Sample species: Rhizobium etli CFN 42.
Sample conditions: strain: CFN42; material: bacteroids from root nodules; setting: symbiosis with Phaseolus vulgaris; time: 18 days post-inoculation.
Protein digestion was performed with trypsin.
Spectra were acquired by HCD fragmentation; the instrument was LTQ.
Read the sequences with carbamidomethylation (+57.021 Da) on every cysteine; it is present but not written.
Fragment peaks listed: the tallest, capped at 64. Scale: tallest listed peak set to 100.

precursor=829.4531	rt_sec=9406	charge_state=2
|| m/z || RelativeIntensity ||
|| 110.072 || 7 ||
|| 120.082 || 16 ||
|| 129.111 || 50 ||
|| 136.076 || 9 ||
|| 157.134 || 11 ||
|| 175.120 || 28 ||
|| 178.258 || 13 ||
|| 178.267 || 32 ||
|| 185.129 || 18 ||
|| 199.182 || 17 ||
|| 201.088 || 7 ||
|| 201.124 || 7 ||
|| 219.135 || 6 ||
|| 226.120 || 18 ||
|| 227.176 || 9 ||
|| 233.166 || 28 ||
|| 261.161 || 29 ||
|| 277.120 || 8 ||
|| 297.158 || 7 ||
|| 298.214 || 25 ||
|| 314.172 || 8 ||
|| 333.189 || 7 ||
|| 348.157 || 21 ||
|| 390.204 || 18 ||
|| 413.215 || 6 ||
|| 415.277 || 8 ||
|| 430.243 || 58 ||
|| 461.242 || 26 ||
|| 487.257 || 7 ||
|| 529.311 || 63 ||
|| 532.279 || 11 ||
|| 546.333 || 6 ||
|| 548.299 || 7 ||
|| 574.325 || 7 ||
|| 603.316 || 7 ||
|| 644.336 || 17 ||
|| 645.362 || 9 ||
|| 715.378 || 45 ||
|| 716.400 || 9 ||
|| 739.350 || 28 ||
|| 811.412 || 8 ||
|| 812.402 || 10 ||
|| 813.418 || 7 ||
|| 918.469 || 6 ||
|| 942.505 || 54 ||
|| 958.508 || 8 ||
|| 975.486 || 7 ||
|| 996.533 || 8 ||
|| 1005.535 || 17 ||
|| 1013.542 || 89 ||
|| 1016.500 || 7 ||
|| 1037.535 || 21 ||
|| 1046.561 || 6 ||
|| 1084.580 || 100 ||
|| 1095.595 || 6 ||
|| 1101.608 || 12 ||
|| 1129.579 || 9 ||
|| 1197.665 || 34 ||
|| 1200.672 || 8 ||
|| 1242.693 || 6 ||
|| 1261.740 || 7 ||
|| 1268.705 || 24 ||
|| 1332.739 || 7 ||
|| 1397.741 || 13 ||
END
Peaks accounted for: 120.082 -> F immonium, 157.134 -> int(AL-CO), 175.120 -> y(1)+, 185.129 -> int(AL), 201.088 -> int(EA), 233.166 -> a(2)+, 261.161 -> b(2)+, 277.120 -> int(FE), 314.172 -> int(EAL), 333.189 -> y(3)+, 348.157 -> int(FEA), 390.204 -> b(3)+, 413.215 -> y(4)-NH3+, 430.243 -> y(4)+, 461.242 -> b(4)+, 529.311 -> y(5)+, 546.333 -> a(5)+, 574.325 -> b(5)+, 644.336 -> y(6)+, 645.362 -> b(6)+, 715.378 -> y(7)+, 716.400 -> b(7)+, 813.418 -> b(8)-NH3+, 942.505 -> y(9)+, 1013.542 -> y(10)+, 1084.580 -> y(11)+, 1197.665 -> y(12)+, 1268.705 -> y(13)+, 1397.741 -> y(14)+
Proposed peptide: LFEALAANIADVPSAR (99%)
Theoretical neutral mass: 1656.8835 Da
Mass error: +4.9 ppm
Bonds covered: 12 of 15
From protein: Hypothetical conserved protein (RHE_CH03055, Q2K5R4)
Location: 123-138
Organism: Rhizobium etli
Measured neutral mass: 1656.892 Da
Stretches of unproven order: L1-F2, N8-I9, S14-A15